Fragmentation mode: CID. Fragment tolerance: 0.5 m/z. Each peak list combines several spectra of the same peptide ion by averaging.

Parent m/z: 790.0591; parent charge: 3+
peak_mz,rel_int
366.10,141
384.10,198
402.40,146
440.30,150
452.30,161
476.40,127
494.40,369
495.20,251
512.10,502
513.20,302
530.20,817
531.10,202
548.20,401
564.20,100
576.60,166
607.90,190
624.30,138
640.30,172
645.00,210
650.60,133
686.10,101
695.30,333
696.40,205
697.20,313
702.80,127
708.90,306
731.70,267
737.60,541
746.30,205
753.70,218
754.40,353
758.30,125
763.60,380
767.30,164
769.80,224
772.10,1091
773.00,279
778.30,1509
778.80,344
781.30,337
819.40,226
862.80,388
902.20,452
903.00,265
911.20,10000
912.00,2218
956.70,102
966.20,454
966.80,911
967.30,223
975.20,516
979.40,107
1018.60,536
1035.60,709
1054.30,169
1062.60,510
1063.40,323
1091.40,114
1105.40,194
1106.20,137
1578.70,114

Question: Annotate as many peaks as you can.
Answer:
695.30,y6
697.20,y13 2+
754.40,y14 2+
911.20,y17 2+
1018.60,y19 2+
548.20,b6
966.80,y18-NH3 2+
530.20,b6-H2O
772.10,b16-H2O 2+

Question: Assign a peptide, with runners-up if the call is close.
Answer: GTSSSQPSENDANITALPKPEPK
P(correct): 99%

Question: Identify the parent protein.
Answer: Uncharacterized protein C594.02c (SPCC594.02c, O74505), residues 270 to 292.

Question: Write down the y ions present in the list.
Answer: y6, y13, y14, y17 and y19.

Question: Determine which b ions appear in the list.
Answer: b6.

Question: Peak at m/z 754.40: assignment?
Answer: The m/z 754.40 peak is y14 2+, meaning the last 14 residues (NDANITALPKPEPK), charge 2+.